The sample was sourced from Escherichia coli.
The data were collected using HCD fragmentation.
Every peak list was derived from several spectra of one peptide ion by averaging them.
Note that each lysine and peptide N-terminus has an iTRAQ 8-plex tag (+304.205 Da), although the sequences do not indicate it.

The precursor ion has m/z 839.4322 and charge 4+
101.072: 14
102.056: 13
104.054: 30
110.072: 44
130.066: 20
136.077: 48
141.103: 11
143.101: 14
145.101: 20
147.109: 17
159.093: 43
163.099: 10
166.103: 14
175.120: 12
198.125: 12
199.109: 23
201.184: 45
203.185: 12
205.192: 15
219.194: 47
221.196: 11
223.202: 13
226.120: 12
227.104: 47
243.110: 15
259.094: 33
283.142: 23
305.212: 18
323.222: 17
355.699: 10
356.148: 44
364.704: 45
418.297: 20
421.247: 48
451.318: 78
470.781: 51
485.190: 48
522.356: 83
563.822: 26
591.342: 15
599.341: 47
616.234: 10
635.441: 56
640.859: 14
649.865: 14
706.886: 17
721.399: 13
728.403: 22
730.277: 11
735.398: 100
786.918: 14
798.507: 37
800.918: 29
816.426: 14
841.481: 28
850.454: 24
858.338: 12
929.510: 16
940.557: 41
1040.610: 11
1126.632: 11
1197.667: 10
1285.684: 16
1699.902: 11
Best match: NATHLVWATGGGMVPEEEMNQYLAK
Confidence: 0.99
Theoretical neutral mass: 3353.6998 Da
Explained intensity: 75%
Order taken from the database: N1-T3, P15-M19, N20-Q21
Assigned peaks:
b_12^2: 735.398
y_2: 522.356
y_1: 451.318
y_3: 635.441
b_6^2: 470.781
internal PEEE: 485.190
immonium Y: 136.077
b_5^2: 421.247
internal PE: 227.104
b_8^2: 599.341
b_4^2: 364.704
immonium H: 110.072
internal PEE: 356.148
immonium W: 159.093
b_6: 940.557
y_4: 798.507
internal EE: 259.094
immonium M: 104.054
b_13^2: 800.918
b_5: 841.481
b_7^2: 563.822
b_14^2: 850.454
internal PE-CO: 199.109
b_4: 728.403
whole tag: 305.212
b_11^2: 706.886
internal NQ: 243.110
b_3: 591.342
b_9^2: 649.865
immonium Q: 101.072
b_9-H2O^2: 640.859
immonium E: 102.056
y_6: 1040.610
internal PEEEMN: 730.277
b_14: 1699.902
b_7: 1126.632
b_8: 1197.667
b_4-H2O^2: 355.699
internal PEEEM: 616.234